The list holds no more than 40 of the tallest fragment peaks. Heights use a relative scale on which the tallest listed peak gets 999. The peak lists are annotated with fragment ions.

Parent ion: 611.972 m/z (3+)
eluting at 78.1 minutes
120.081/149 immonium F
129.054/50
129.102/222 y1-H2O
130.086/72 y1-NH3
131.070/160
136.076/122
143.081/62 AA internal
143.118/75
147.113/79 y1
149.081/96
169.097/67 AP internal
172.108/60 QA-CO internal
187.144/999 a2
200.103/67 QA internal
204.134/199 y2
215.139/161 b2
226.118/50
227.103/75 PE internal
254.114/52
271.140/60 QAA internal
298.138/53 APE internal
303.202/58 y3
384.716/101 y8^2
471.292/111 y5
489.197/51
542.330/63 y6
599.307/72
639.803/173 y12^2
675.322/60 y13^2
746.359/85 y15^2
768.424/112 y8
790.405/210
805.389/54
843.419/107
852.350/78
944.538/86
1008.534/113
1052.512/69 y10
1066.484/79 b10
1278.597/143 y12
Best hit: TLQAAAPEFDPEAPAVGK + a sodium ion in place of a proton (+21.982 Da) (site open) - good
Protein: Nucleobase-ascorbate transporter 12 (AXG93_1433s1060, A0A176W8P5); Species: Marchantia polymorpha

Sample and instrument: Taxon: Marchantia polymorpha. Digested with trypsin. Instrument: Orbitrap Exploris 480, HCD.